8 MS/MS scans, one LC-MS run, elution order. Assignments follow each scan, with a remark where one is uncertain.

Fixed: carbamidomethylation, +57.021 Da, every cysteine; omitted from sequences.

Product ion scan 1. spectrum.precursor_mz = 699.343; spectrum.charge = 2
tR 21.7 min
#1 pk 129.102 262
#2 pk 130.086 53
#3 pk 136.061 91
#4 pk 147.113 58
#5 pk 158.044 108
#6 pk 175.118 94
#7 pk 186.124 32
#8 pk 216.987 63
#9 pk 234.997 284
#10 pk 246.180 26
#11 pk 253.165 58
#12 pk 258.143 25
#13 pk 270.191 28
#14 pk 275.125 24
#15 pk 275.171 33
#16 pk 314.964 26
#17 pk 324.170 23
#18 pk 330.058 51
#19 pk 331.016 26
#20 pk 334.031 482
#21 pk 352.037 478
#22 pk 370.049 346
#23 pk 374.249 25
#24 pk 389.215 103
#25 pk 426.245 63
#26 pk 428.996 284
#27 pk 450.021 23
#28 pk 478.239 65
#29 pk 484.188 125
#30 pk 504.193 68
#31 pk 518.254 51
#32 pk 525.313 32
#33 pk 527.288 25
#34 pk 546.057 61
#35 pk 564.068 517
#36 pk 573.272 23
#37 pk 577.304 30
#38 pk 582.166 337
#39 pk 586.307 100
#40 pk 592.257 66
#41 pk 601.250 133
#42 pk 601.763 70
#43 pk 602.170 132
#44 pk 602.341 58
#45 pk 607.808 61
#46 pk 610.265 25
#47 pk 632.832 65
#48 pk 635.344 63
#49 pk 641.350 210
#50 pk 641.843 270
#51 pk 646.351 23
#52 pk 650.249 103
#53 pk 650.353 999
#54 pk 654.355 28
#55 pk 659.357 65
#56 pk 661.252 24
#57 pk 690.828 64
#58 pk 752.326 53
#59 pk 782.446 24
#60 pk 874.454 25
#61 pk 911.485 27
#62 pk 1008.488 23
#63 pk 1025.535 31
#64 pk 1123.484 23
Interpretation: IRSS(ph)VEKENQK (60%) or IRS(ph)SVEKENQK (35%)
What each peak is (first sequence): 129.10: y1-18, 130.09: y1-17, 147.11: y1, 253.17: b2-17, 258.14: y2-17, 270.19: b2, 275.17: y2, 389.22: y3, 426.25: b4-98, 518.25: y4, 525.31: b5-98, 577.30: b10-98^2, 646.35: y5, 650.35: prec-98^2, 654.36: b6-98, 690.83: prec-17^2, 752.33: b6, 782.45: b7-98, 874.45: y7, 911.49: b8-98, 1025.54: b9-98

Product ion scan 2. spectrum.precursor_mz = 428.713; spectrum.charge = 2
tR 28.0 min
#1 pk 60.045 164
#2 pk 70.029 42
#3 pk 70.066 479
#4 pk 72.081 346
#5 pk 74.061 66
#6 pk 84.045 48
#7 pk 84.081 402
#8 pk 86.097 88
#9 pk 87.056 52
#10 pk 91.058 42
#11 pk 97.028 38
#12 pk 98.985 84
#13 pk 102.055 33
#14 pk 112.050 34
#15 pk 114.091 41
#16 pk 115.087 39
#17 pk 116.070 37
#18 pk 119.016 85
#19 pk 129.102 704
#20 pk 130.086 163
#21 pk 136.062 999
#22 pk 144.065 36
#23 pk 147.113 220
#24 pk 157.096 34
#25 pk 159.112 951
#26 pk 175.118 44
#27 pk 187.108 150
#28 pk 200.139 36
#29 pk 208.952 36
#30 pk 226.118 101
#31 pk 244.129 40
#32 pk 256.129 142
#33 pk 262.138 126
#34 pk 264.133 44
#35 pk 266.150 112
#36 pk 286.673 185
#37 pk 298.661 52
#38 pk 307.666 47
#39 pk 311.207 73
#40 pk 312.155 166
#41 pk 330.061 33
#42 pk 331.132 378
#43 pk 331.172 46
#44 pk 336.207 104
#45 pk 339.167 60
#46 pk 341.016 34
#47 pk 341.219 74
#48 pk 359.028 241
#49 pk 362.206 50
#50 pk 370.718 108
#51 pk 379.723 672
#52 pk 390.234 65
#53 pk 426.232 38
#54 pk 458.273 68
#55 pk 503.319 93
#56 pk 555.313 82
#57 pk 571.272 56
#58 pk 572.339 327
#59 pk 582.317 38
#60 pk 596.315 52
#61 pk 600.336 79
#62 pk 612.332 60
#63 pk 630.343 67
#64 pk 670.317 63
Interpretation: SVS(ph)LKDK (99%)
Formula: C33H62N9O15P
What each peak is: 60.05: a1, 72.08: immonium V, 84.08: immonium K-17, 86.10: immonium L/I, 129.10: y1-18, 130.09: y1-17, 147.11: y1, 159.11: a2, 187.11: b2, 244.13: y2-18, 256.13: b3-98, 262.14: y2, 286.67: y5-98^2, 336.21: y6-98^2, 379.72: prec-98^2, 390.23: y3, 503.32: y4, 572.34: y5-98, 612.33: b6-98, 670.32: y5

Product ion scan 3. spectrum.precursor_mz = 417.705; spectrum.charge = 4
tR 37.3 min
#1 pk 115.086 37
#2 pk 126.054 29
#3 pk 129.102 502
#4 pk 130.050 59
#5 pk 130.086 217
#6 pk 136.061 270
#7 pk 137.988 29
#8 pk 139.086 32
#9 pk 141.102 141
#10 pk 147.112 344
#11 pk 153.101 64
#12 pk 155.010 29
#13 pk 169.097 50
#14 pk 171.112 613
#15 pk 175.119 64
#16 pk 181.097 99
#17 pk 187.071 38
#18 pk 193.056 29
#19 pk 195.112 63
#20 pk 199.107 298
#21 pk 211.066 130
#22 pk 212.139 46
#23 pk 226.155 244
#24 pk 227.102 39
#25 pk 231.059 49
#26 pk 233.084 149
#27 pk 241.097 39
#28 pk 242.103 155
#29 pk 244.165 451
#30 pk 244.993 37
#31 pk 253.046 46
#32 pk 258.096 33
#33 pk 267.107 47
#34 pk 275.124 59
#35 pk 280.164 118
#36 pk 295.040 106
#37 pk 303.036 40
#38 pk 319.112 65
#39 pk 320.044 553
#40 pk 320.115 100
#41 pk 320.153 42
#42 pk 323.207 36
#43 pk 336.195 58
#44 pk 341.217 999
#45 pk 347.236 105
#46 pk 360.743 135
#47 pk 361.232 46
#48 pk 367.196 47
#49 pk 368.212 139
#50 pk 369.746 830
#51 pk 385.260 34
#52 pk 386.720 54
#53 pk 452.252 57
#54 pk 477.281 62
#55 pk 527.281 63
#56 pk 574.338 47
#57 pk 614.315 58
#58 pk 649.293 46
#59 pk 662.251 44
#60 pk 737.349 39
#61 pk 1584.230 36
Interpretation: TPPAPKT(ph)PPSSGEPPK (90%)
Formula: C71H115N18O26P
What each peak is: 129.10: y1-18, 130.09: y1-17, 147.11: y1, 171.11: y3^2, 181.10: b2-18, 199.11: b2, 226.16: y2-18, 244.17: y2, 323.21: y3-18, 341.22: y3, 367.20: b4, 386.72: b8-98^2, 452.25: y4-18, 527.28: y5, 574.34: b6-18, 614.32: y6

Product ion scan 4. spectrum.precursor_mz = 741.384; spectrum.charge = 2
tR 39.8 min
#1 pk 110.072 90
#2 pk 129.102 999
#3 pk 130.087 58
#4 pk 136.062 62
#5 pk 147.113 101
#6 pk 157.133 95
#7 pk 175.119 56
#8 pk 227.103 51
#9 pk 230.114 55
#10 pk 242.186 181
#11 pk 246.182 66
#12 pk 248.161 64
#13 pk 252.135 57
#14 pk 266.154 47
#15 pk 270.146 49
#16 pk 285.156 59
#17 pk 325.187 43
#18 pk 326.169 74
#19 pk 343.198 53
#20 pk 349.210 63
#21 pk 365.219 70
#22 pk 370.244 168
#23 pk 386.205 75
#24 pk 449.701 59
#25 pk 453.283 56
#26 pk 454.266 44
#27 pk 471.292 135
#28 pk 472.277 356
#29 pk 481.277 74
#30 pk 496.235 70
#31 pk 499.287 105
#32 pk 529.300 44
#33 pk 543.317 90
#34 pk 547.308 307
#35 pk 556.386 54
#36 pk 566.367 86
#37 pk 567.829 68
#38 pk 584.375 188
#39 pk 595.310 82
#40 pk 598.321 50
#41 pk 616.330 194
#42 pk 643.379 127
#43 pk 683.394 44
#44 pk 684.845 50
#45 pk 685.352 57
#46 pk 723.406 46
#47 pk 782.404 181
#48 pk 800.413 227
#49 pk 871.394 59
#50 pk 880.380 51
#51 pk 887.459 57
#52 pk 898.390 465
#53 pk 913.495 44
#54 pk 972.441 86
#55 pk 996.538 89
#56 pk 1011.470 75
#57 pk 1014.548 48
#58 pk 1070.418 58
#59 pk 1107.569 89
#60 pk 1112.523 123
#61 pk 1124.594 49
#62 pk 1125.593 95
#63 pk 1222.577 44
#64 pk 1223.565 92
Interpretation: IKQTLPSS(ph)PTTTK (95%)
Formula: C61H109N16O24P
What each peak is: 129.10: y1-18, 130.09: y1-17, 147.11: y1, 230.11: internal QT, 242.19: b2, 248.16: y2, 325.19: internal QTL-18, 343.20: internal QTL, 349.21: y3, 370.24: b3, 449.70: y8^2, 453.28: b4-18, 454.27: b4-17, 471.29: b4, 529.30: y5-18, 547.31: y5, 566.37: b5-18, 584.38: b5, 616.33: y6-98, 684.85: y12^2, 685.35: y12^2 13C, 800.41: y8-98, 880.38: y8-18, 898.39: y8, 913.50: y9-98, 1011.47: y9, 1014.55: y10-98, 1112.52: y10, 1222.58: y11-18, 1223.57: y11-17

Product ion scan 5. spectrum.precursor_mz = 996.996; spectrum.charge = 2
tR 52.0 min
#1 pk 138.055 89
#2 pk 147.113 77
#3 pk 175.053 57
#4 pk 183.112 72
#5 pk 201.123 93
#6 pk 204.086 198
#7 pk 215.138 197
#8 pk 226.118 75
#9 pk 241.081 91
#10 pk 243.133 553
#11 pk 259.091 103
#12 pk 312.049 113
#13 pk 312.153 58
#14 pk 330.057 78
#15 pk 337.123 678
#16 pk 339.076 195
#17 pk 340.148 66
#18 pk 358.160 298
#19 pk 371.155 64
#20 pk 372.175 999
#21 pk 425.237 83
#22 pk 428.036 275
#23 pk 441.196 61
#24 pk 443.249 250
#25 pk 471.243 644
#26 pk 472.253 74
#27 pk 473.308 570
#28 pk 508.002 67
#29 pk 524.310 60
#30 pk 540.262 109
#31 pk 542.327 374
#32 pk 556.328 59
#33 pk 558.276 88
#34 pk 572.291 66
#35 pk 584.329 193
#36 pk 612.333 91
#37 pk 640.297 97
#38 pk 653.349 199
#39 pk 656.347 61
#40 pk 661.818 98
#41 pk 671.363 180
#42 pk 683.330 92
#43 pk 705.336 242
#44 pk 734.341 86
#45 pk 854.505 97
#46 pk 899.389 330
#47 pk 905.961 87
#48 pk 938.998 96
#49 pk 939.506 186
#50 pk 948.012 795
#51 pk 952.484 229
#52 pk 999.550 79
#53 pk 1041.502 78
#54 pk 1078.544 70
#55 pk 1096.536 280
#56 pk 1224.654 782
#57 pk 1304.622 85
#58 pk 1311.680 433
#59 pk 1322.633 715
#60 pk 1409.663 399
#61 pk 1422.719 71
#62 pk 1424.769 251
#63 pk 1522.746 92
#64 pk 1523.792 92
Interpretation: IEEVLSPEGSPSKS(ph)PTKK (98%)
Formula: C83H142N21O33P
What each peak is: 147.11: y1, 183.11: internal LS-18, 201.12: internal LS, 215.14: a2, 241.08: internal EE-18, 243.13: b2, 259.09: internal EE, 340.15: internal EEV-18, 358.16: internal EEV, 371.16: internal SPEG, 372.18: b3, 443.25: a4, 471.24: b4, 473.31: y4, 540.26: y10-17^2, 542.33: y5-98, 584.33: b5, 653.35: b6-18, 656.35: y13-98^2, 661.82: y12^2, 671.36: b6, 705.34: y13^2, 854.51: y8-98, 948.01: prec-98^2, 952.48: y8, 1041.50: b10, 1096.54: y10, 1224.65: y12-98, 1304.62: y12-18, 1311.68: y13-98, 1322.63: y12, 1409.66: y13, 1422.72: b14-98, 1424.77: y14-98, 1522.75: y14

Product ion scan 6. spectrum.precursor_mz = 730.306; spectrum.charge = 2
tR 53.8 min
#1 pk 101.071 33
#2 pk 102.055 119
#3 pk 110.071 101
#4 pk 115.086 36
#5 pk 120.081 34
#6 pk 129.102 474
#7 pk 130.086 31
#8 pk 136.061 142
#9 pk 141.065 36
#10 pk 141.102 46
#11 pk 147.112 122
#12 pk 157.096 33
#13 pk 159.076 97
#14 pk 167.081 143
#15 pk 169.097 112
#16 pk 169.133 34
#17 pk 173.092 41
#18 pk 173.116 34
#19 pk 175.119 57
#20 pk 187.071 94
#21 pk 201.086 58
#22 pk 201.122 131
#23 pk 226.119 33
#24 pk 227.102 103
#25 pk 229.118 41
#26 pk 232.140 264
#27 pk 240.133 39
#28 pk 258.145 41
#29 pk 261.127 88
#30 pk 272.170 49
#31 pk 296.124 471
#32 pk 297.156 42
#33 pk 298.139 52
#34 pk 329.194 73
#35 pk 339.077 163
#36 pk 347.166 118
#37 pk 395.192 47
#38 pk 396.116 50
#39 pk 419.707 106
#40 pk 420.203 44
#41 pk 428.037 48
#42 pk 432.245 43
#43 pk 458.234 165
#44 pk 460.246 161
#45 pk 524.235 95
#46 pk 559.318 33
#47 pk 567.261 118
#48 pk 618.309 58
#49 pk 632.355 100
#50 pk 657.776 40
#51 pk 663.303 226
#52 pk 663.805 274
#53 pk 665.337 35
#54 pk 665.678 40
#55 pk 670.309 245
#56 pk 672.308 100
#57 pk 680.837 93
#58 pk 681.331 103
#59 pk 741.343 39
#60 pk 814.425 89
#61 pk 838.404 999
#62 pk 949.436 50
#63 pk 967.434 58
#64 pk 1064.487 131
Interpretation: DLS(ph)PEPAPDEGPR (99%)
Formula: C58H91N16O26P
What each peak is: 102.06: immonium E, 175.12: y1, 201.12: a2, 229.12: b2, 272.17: y2, 298.14: b3-98, 329.19: y3, 395.19: b4-98, 396.12: b3, 419.71: y8^2, 458.23: y4, 524.24: b5-98, 567.26: y11-98^2, 670.31: y6, 681.33: prec-98^2, 741.34: y7, 838.40: y8, 949.44: y9-18, 967.43: y9, 1064.49: y10

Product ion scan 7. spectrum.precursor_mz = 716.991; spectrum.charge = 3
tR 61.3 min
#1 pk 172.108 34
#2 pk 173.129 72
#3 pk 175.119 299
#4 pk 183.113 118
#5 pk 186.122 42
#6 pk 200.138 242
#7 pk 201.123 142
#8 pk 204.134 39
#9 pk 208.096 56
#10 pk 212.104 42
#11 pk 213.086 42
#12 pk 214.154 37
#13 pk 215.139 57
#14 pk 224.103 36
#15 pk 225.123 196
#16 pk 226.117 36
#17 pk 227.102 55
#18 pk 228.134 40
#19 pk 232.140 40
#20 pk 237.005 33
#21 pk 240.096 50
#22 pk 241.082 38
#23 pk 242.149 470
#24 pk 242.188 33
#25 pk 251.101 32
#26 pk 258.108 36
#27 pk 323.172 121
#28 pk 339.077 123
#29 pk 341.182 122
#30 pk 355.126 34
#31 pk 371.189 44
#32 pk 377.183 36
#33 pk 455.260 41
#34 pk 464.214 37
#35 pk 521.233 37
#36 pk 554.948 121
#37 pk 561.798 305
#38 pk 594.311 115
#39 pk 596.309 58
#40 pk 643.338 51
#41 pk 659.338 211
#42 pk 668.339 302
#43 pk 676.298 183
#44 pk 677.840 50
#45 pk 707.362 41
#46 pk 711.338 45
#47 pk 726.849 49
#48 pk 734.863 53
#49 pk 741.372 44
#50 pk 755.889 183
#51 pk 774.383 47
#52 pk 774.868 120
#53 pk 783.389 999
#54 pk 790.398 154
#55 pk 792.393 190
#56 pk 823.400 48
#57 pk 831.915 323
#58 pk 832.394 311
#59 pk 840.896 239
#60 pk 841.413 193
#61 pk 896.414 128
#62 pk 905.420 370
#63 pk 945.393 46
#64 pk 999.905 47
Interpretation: LQEDPNYS(ph)PQRFPNAHR (99%)
Formula: C90H134N29O31P
What each peak is: 175.12: y1, 212.10: internal PN, 213.09: internal DP, 214.15: a2, 225.12: b2-17, 226.12: internal PQ, 240.10: internal QE-18, 242.15: b2, 258.11: internal QE, 371.19: b3, 561.80: y9^2, 594.31: y5, 596.31: y10-98^2, 677.84: y11-98^2, 734.86: y12-98^2, 741.37: y6, 783.39: y13-98^2, 832.39: y13^2, 840.90: y14-98^2, 905.42: y15-98^2, 945.39: y15-18^2

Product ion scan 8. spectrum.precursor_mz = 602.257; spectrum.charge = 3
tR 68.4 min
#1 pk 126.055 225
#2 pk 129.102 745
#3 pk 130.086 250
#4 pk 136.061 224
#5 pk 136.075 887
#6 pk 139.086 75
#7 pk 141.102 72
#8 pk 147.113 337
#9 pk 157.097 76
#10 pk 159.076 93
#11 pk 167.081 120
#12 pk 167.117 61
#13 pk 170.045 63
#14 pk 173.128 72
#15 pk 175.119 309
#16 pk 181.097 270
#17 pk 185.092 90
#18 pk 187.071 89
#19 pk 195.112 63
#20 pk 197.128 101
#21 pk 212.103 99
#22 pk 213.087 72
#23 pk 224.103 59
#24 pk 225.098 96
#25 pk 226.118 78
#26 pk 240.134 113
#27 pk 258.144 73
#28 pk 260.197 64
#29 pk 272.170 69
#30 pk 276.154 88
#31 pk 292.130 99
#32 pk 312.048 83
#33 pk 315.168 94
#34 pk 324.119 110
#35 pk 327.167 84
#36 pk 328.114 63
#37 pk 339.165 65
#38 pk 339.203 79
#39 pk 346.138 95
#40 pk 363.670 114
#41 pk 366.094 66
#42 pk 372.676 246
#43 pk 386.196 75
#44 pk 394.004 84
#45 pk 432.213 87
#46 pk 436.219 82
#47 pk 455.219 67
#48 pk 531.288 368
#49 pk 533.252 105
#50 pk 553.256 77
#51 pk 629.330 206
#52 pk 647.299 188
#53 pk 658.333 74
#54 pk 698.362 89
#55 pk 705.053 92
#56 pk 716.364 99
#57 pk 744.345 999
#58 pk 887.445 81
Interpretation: ASS(ph)VTTFTGEPNTCPR (35%) or ASSVTTFT(ph)GEPNTCPR (25%) or ASSVTT(ph)FTGEPNTCPR (10%) or ASSVT(ph)TFTGEPNTCPR (10%)
What each peak is (first sequence): 159.08: b2, 175.12: y1, 272.17: y2, 327.17: b4-98, 363.67: y6-18^2, 372.68: y6^2, 533.25: y4, 647.30: y5, 744.35: y6

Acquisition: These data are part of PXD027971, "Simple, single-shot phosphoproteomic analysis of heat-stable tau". Species listed for the study: Macaca mulatta and Rattus norvegicus. Sample conditions: material: dorsolateral prefrontal cortex; time: 7 years of age; age group: young; extract: heat-stable fraction, TiO2 phosphopeptide enrichment. Proteins were proteolysed with trypsin. Instrument: Q Exactive.